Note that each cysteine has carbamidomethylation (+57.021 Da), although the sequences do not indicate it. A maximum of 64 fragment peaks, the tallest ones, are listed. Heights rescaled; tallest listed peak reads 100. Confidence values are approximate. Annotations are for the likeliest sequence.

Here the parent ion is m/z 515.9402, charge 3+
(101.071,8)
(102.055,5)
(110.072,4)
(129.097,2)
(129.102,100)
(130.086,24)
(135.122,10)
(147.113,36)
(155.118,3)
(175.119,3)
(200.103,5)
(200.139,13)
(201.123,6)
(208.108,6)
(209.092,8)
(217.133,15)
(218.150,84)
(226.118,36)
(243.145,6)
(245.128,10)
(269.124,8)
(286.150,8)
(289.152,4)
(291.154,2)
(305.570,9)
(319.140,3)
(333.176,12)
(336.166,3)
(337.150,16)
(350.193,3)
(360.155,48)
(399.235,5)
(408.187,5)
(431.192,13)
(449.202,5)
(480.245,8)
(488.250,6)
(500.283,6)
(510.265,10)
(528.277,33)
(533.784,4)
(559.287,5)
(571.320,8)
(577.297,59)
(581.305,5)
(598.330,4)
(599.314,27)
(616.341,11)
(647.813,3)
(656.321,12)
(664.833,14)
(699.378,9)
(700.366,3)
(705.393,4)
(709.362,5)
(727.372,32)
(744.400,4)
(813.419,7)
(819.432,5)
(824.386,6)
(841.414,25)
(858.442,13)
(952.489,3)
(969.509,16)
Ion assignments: 129.102 y1-H2O, 218.150 y2, 577.297 y5, 360.155 PFD internal, 147.113 y1, 528.277 b4, 727.372 b6, 599.314 b5, 841.414 b7, 130.086 y1-NH3, 969.509 b8, 217.133 PF-CO internal, 664.833 b11++, 431.192 PFDA internal, 200.139 y2-H2O, 333.176 y3, 656.321 b11-NH3++, 510.265 precursor-NH3+++, 245.128 PF internal, 699.378 a6, 101.071 immonium Q, 286.150 b2, 269.124 b2-NH3, 480.245 y4, 571.320 a5, 813.419 a7, 243.145 NK internal, 201.123 y2-NH3, 500.283 a4, 824.386 b7-NH3, 488.250 KPFD internal, 399.235 b3, 102.055 a1, 709.362 b6-H2O, 559.287 y5-H2O, 819.432 y7, 581.305 b5-H2O, 200.103 AQ internal, 289.152 y5++, 705.393 y6, 533.784 b9++, 952.489 b8-NH3, 700.366 y12-NH3++, 291.154 b5-H2O++
Peptide call: ERIEAQNKPFDAK
Reliability: 99%
Close rivals: none
Theoretical neutral mass: 1544.7947 Da
Share of listed intensity explained: 83%
Bonds covered: 11 of 12
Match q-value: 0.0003
Observed mass: 1544.799 Da

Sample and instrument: Biological source: Mus musculus. Sample conditions: treatment: pulsed SILAC heavy lysine diet. Digestion of the proteins employed trypsin. Fragmentation used: HCD.